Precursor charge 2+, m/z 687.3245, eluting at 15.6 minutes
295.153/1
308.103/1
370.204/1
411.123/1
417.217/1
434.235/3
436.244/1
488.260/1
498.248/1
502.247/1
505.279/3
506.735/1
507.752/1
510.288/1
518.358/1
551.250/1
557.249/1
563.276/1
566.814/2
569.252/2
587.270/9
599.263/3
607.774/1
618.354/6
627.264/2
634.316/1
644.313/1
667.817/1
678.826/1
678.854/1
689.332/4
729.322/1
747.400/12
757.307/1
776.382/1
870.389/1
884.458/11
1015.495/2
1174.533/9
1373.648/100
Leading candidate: SLC[Carbamidomethyl]EHELASTAR (99%)
Mods: carbamidomethylation on C3; Monoisotopic mass: 1372.6405 Da; Intensity explained: 73%; Bonds covered: 6 of 11; Protein: Phosphoglycerate kinase (pgk, Q9L560); Protein positions: 236-247; Precursor neutral mass: 1372.634 Da; Residues whose order the peaks leave open: S1-L2, C3-E4, S9-R12
Explained peaks: 1373.65: precursor, 747.40: y7, 884.46: y8, 587.27: y10++, 618.35: y6, 505.28: y5, 434.24: y4, 498.25: y9-H2O++

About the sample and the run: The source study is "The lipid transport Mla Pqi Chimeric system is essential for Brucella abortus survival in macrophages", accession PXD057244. The sample material stems from Brucella abortus. Conditions of this sample: material: cell lysate; extract: Strep-tag affinity pull-down of MpcA (MagStrep XT beads). The proteins underwent trypsin digestion. Instrument = timsTOF Pro.